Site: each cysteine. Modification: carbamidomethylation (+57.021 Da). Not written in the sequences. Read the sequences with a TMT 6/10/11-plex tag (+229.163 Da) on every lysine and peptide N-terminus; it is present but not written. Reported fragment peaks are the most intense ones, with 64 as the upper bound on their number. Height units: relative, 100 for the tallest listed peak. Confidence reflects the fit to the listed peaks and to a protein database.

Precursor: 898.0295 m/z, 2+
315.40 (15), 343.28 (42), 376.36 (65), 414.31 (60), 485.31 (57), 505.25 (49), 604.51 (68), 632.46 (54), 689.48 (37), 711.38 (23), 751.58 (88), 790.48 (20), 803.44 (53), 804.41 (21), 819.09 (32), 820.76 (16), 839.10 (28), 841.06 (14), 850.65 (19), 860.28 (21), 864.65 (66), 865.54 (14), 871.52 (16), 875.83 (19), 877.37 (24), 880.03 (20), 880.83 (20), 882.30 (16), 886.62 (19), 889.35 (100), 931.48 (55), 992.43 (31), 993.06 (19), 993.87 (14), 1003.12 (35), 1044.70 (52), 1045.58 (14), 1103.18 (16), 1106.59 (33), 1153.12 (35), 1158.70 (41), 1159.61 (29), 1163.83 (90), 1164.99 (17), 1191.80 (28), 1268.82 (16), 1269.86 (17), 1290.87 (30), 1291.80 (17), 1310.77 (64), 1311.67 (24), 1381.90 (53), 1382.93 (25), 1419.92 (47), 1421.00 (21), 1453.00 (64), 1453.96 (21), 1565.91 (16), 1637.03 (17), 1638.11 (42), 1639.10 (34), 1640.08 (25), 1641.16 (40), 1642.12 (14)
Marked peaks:
y1 +K	376.36
y2 +E	505.25
y3 +V	604.51
y4 +F	751.58
y5 +L	864.65
y7 +GA	992.43
y8 +N	1106.59
y9 +G	1163.83
y10 +F	1310.77
y11 +A	1381.90
y12 +A	1453.00
b1 +L	343.28
b2 +A	414.31
b3 +A	485.31
b4 +F	632.46
b5 +G	689.48
b6 +N	803.44
b8 +GA	931.48
b9 +L	1044.70
b10 +F	1191.80
b11 +V	1290.87
b12 +E	1419.92
a1	315.40
precursor-H2O(2+)	889.35
b6+i	804.41
y5+i	865.54
b9+i	1045.58
y9+i	1164.99
b11+i	1291.80
y10+i	1311.67
y11+i	1382.93
b12+i	1421.00
y12+i	1453.96
Likeliest peptide: LAAFGNGALFVEK
Probability: 99%
Modified residues: only the fixed ones; Calculated mass: 1794.0446 Da; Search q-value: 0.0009; Species: Homo sapiens; Precursor neutral mass: 1794.044 Da; Cleavage: one end was not made by the enzyme; Residues whose order the peaks leave open: G7-A8

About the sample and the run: Species: Homo sapiens. Sample conditions: material: cells (streptavidin-enriched proximity-labeled proteins); genotype: doxycycline-inducible AT1R-APEX overexpression; extract: biotin-streptavidin enrichment; method: TMT multiplexed labeling, Orbitrap. Proteins were cut into peptides with trypsin. The spectra were recorded with CID fragmentation. MS2 resolution: low (0.5 m/z tolerance).